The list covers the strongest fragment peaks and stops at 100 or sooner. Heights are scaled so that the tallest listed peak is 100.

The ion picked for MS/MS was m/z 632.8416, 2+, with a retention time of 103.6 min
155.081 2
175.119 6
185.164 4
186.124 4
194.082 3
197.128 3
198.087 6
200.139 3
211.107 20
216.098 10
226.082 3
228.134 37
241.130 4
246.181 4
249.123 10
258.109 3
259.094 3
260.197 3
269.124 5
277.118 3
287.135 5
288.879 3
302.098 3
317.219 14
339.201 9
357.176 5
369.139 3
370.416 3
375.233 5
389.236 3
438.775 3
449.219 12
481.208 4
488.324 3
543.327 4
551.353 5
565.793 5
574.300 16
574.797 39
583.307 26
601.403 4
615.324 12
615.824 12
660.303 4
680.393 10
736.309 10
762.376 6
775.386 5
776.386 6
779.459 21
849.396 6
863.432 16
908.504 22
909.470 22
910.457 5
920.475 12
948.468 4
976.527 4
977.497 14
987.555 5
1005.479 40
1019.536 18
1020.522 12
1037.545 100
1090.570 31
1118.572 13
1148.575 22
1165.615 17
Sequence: VQEEVEIVGIK with a sodium ion in place of a proton (+21.982 Da) (unlocalised) 0.90
From protein: Elongation factor Tu (tufA, P09591); Location: 242-252; Neutral mass: 1263.669 Da
What each peak is: {"1037.545": "y9+", "1005.479": "b9+", "574.797": "y10-NH3++", "228.134": "b2+", "1090.570": "a10+", "583.307": "y10++", "1148.575": "y10-NH3+", "908.504": "y8+", "779.459": "y7+", "211.107": "b2-NH3+", "1019.536": "y9-H2O+", "1165.615": "y10+", "574.300": "y10-H2O++", "317.219": "y3+", "1118.572": "b10+", "1020.522": "y9-NH3+", "680.393": "y6+", "736.309": "b6+", "849.396": "b7+", "357.176": "b3+", "948.468": "b8+", "258.109": "internal-QE", "200.139": "a2+", "260.197": "y2+", "259.094": "internal-EE"}

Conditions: Sample: Pseudomonas aeruginosa PAO1. Cell pellets lysed in HEPES/SDS, benzonase, DTT/iodoacetamide, magnetic bead (SP3-like) clean-up, trypsin digestion; C18 nanoLC 240-min gradient on Q Exactive, DDA top10 and DIA 24 m/z windows. Proteolytic enzyme: trypsin. The data come from Q Exactive.